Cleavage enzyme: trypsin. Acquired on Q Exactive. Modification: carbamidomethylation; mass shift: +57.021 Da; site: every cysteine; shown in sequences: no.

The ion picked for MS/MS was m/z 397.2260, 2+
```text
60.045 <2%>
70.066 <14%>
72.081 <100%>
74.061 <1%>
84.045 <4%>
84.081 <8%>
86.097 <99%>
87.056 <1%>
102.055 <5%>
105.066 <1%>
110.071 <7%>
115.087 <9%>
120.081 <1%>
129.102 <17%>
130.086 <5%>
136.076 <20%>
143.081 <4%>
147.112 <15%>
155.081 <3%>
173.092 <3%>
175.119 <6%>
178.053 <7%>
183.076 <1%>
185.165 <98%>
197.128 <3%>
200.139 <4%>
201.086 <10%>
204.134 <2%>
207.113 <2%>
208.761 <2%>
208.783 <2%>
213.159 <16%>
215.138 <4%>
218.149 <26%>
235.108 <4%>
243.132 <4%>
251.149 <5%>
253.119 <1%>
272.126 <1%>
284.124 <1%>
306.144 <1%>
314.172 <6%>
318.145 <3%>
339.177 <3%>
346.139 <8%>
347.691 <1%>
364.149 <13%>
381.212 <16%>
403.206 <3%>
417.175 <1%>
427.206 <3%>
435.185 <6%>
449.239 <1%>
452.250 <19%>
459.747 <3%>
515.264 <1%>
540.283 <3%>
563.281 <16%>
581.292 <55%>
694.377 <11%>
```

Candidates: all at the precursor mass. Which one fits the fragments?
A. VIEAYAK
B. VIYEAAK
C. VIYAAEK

Option A, VIEAYAK.

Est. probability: 99%
Labelled peaks:
72.081	V immonium
84.045	E-H2O immonium
84.081	K-NH3 immonium
86.097	L/I immonium
102.055	E immonium
129.102	y1-H2O
130.086	y1-NH3
136.076	Y immonium
147.112	y1
173.092	int EA-CO
183.076	int EA-H2O
185.165	a2
200.139	y2-H2O
201.086	int EA
207.113	int AY-CO
213.159	b2
215.138	int IE-CO
218.149	y2
235.108	int AY
243.132	int IE
306.144	int AYA
314.172	int IEA
339.177	y6-NH3^2+
346.139	int EAY-H2O
347.691	y6^2+
364.149	int EAY
381.212	y3
435.185	int EAYA
452.250	y4
563.281	y5-H2O
581.292	y5
694.377	y6